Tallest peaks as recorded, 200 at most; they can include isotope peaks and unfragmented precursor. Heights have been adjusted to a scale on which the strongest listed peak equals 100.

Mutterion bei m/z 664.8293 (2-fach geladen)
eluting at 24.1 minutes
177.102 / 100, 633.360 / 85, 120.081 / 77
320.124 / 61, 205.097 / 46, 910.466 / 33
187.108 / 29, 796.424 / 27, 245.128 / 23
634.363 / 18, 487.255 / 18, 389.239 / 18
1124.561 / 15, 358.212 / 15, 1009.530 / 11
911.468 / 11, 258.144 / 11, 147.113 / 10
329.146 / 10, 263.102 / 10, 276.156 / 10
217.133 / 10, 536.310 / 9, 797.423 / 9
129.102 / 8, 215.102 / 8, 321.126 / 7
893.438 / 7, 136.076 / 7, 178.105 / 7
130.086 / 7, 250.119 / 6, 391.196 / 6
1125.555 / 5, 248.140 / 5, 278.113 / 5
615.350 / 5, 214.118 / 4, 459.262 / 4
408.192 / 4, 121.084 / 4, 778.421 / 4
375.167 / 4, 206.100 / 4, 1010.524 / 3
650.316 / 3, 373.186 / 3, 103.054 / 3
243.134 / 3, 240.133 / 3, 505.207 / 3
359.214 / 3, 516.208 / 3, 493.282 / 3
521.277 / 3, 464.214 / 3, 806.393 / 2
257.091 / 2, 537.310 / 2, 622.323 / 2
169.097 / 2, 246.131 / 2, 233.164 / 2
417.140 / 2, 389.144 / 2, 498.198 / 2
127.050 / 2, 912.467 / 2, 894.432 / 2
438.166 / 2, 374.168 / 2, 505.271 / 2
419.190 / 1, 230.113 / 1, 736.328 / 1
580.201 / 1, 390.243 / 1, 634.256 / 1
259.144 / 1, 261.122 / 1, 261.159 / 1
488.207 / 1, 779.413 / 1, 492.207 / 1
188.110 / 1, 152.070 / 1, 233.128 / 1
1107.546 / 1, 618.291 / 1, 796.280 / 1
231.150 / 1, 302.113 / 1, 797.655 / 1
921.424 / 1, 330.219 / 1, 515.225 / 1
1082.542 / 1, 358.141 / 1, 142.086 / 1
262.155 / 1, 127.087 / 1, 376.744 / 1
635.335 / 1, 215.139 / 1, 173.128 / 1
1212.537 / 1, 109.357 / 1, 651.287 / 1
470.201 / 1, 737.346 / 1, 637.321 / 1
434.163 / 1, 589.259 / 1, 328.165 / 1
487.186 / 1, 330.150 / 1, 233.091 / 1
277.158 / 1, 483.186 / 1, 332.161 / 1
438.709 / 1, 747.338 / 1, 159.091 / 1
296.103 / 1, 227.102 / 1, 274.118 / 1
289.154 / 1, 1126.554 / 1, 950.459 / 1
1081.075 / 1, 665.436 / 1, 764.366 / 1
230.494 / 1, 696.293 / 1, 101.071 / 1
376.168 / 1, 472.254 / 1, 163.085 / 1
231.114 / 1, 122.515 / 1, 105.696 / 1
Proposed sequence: GFDVNYPFLEK
Confidence in the match: almost certain
Also possible: none in contention
Precursor error: -0.6 ppm | Bond coverage: 9 of 10 | Cleavage: one end was not made by the enzyme | Order not shown by the fragments: G1-F2
Matched peaks: 147.113 y1 +K, 276.156 y2 +E, 389.239 y3 +L, 536.310 y4 +F, 633.360 y5 +P, 796.424 y6 +Y, 910.466 y7 +N, 1009.530 y8 +V, 505.271 y8^2, 1124.561 y9 +D, 205.097 b2 +GF, 320.124 b3 +D, 419.190 b4 +V, 696.293 b6 +NY, 129.102 y1-H2O, 130.086 y1-NH3, 258.144 y2-H2O, 615.350 y5-H2O, 893.438 y7-NH3, 302.113 b3-H2O, 515.225 b5-H2O, 516.208 b5-NH3, 177.102 a2, 391.196 a4, 187.108 DV-CO internal, 214.118 VN internal, 215.102 DV internal, 215.139 LE-CO internal, 217.133 PF-CO internal, 233.128 YP-CO internal, 233.164 FL-CO internal, 243.134 LE internal, 245.128 PF internal, 250.119 NY-CO internal, 261.122 YP internal, 261.159 FL internal, 263.102 FD internal, 278.113 NY internal, 329.146 DVN internal, 358.212 PFL internal, 375.167 NYP internal, 408.192 YPF internal, 487.255 PFLE internal, 492.207 DVNY internal, 521.277 YPFL internal, 120.081 imm. F, 136.076 imm. Y, 121.084 imm. F 13C, 178.105 a2 13C, 188.110 DV-CO internal 13C, 206.100 b2 13C, 246.131 PF internal 13C, 277.158 y2 13C, 321.126 b3 13C, 330.150 DVN internal 13C, 359.214 PFL internal 13C, 376.168 NYP internal 13C, 390.243 y3 13C, 537.310 y4 13C, 634.363 y5 13C, 797.423 y6 13C, 911.468 y7 13C, 912.467 y7 13C2, 1125.555 y9 13C, 1126.554 y9 13C2

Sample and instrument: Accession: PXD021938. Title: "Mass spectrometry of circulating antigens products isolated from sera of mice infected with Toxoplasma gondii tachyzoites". Serum collected 60 h post-infection was depleted of antibodies with Protein G agarose, immunoprecipitated with anti-ESA mouse serum on Protein G beads, separated by 10% SDS-PAGE, and analysed by LC-MS/MS on a Q Exactive HF. Experimental condition: organism: Mus musculus infected with Toxoplasma gondii; material: serum; treatment: infection with T. gondii RH tachyzoites; time: 60 h post-infection; extract: immunoprecipitation with anti-ESA mouse serum, SDS-PAGE. Digest: trypsin. Instrument of acquisition: Q Exactive HF.